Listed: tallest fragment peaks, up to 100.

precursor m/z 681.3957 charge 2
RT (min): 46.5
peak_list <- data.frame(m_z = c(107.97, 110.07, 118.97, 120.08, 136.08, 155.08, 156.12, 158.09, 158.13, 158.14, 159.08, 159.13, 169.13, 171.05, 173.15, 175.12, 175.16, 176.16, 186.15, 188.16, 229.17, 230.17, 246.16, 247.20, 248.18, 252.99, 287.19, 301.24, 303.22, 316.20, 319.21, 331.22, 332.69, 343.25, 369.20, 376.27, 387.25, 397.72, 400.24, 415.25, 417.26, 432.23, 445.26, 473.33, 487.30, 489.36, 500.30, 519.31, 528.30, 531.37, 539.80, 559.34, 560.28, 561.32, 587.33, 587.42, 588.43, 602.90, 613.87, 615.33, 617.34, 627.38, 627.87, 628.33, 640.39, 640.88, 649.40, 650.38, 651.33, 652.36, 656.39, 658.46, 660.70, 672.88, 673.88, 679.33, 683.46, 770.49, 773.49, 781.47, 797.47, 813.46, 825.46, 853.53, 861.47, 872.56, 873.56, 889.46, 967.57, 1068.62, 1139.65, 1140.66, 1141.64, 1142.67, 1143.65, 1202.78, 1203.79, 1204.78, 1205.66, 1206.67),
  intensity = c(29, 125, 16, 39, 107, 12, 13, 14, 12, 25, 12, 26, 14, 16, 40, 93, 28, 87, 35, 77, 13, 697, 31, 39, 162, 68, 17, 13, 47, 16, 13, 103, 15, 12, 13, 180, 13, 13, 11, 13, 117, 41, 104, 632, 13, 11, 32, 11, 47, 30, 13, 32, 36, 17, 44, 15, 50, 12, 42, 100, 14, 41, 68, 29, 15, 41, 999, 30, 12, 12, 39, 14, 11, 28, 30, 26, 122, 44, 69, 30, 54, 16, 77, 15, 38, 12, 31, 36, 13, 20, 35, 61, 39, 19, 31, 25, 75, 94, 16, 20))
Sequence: (+229.16)-TNM(+15.99)SPIPK(+229.16)
How sure: very strong, 99%
Other possibilities: nothing close
Chemical formula: C54[13C]8H106N12[15N]2O17S
Calculated monoisotopic mass: 1360.7790 Da
Precursor mass error: -1.6 ppm
Explained intensity: 56%
Cleavages seen: 6 of 7
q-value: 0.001
From protein: Transcriptional repressor NF-X1 (Nfx1, B1AY10)
Protein positions: 270-277
Organism: Mus musculus
Observed mass: 1360.777 Da
Fragment matches: 230.17 -> tag ion, 303.22 -> a1, 331.22 -> b1, 376.27 -> y1, 417.26 -> a2, 445.26 -> b2, 473.33 -> y2, 528.30 -> b3-CH4SO, 615.33 -> b4-CH4SO, 649.40 -> parent-CH4SO++, 651.33 -> a4, 672.88 -> parent-NH3++, 679.33 -> b4, 683.46 -> y4, 770.49 -> y5, 825.46 -> b6-CH4SO, 853.53 -> y6-CH4SO, 861.47 -> a6, 889.46 -> b6, 967.57 -> y7-CH4SO

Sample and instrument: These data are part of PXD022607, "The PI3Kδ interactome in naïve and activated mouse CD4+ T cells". The origin of the sample is Mus musculus. The sample: material: CD4+ T cell blasts; extract: streptavidin affinity purification; mixed: p110δ-AviTag vs control pull-down, unstimulated vs TCR-stimulated. Proteolysis was carried out with trypsin. Acquired on Q Exactive Plus with HCD.